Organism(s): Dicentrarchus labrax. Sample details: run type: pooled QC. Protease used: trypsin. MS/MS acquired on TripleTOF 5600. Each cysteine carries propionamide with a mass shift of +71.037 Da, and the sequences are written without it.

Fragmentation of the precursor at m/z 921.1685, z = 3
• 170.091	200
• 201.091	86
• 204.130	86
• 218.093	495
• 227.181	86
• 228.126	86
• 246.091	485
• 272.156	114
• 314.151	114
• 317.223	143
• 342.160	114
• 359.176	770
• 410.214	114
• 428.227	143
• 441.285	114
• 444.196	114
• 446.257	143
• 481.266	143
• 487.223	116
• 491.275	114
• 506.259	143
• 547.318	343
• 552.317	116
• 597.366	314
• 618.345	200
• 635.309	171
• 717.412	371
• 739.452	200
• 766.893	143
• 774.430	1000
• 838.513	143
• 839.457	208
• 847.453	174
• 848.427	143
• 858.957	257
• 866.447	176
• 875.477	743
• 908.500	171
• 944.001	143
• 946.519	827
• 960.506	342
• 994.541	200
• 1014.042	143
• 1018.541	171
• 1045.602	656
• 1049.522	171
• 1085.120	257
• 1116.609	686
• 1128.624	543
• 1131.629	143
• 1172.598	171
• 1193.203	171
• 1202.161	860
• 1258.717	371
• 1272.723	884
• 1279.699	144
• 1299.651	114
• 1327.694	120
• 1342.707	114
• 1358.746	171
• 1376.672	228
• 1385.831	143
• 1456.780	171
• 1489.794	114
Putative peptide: NMLFSGTNIAAGKAIGVAVATGVATEIGK - 0.99
Mods: none
Elemental formula: C121H205N33O38S
Explained intensity: 67%
Cleavages seen: 18 of 28
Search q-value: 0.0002
Fragment ions:
- y3, 317.223
- y4, 446.257
- y5, 547.318
- y6, 618.345
- y7, 717.412
- y8, 774.430
- y9, 875.477
- y10, 946.519
- y11, 1045.602
- y12, 1116.609
- y14, 1272.723
- y24²⁺, 1085.120
- y25²⁺, 1128.624
- y26²⁺, 1202.161
- y27²⁺, 1258.717
- b2, 246.091
- b3, 359.176
- b10, 1049.522
- b14, 1376.672
- b15, 1489.794
- b18²⁺, 858.957
- b19²⁺, 908.500
- b20²⁺, 944.001
- b21²⁺, 994.541
- b27²⁺, 1279.699
- b22-H2O²⁺, 1014.042
- a2, 218.093